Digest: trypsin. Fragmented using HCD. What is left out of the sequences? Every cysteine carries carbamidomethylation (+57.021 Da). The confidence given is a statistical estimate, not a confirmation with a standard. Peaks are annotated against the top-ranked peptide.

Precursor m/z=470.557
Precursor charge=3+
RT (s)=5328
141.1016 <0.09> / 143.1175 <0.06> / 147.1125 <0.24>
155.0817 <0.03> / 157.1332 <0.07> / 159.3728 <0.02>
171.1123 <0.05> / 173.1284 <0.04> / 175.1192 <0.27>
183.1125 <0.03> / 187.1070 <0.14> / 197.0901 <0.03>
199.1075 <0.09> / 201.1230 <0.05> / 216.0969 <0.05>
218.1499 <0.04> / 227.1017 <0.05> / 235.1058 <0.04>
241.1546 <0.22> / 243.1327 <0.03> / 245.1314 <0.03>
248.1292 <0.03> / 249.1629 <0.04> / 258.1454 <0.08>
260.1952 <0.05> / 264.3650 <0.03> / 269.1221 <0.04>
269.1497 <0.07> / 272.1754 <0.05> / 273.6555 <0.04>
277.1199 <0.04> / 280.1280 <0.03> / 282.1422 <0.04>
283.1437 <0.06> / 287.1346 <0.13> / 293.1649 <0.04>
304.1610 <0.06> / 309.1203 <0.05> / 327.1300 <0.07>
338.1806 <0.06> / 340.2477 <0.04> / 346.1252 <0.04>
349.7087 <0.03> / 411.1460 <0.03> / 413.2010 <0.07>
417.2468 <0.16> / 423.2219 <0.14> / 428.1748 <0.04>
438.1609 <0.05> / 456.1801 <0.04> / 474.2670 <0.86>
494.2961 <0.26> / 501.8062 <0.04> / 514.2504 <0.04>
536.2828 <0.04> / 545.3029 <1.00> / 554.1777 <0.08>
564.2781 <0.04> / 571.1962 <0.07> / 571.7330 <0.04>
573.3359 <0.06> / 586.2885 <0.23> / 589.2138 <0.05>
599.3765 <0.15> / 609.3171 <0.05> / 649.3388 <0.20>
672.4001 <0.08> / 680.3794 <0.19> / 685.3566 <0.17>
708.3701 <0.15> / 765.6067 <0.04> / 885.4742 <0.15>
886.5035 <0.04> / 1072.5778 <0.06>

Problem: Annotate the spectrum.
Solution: 175.1192: y(1); 304.1610: y(2); 417.2468: y(3); 474.2670: y(4); 545.3029: y(5); 708.3701: y(6); 589.2138: b(5); 287.1346: y(2)-NH3; 327.1300: b(3)-H2O; 571.1962: b(5)-H2O; 216.0969: a(2); 346.1252: int TED

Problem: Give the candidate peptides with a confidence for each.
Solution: ENTEDLYAGIER
Reliability: very high
Not ruled out: none in contention

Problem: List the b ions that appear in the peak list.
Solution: b5.

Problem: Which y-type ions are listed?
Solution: y1, y2, y3, y4, y5 and y6.

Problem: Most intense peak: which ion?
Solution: The ion y(5) gives the peak at m/z 545.3029; it corresponds to the last 5 residues (AGIER), charge 1+.

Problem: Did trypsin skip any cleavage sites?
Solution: Missed sites: 0.